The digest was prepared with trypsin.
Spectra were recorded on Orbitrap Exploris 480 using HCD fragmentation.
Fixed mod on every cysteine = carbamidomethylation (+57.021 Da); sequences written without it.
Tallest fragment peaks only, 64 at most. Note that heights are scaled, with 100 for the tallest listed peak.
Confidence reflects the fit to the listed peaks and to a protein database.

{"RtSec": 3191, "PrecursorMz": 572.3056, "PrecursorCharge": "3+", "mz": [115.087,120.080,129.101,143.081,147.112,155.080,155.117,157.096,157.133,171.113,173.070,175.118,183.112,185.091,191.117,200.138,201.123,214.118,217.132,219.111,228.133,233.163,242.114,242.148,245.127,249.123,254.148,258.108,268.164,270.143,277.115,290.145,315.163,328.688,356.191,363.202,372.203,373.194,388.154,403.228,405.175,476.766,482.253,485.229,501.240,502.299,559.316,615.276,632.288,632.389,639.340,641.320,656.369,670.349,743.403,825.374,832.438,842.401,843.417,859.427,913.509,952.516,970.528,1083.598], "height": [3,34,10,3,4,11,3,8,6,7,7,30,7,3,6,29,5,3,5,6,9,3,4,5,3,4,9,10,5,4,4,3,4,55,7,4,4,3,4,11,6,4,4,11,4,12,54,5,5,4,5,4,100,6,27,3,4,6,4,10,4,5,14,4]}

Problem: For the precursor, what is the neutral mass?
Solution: In daltons, 1713.895, from (m/z − 1.00728) × 3.

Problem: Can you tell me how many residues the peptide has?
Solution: 16 amino acid residues.

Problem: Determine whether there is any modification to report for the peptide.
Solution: No.

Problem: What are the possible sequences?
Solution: NLQEFLGGLSPGVLDR
Assignment confidence: very strong

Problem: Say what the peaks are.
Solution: 656.369 is y6 | 328.688 is y6++ | 559.316 is y5 | 120.080 is immonium F | 175.118 is y1 | 200.138 is a2 | 743.403 is y7 | 970.528 is y10 | 502.299 is y4 | 403.228 is y3 | 155.080 is int(PG) | 485.229 is b4 | 129.101 is int(GV-CO) | 859.427 is b8 | 258.108 is int(QE) | 228.133 is b2 | 254.148 is int(PGV) | 157.096 is int(GV) | 183.112 is int(LS-H2O) | 356.191 is b3 | 171.113 is int(LG) | 405.175 is int(QEF) | 842.401 is b8-NH3 | 952.516 is y10-H2O | 639.340 is y6-NH3 | 242.148 is int(LQ) | 615.276 is b5-NH3 | 201.123 is int(LS) | 913.509 is y9 | 277.115 is int(EF) | 476.766 is y10-H2O++ | 249.123 is int(EF-CO) | 372.203 is y7++ | 242.114 is int(SPG) | 315.163 is int(GGLS) | 363.202 is y7-H2O++ | 185.091 is int(SP) | 290.145 is y2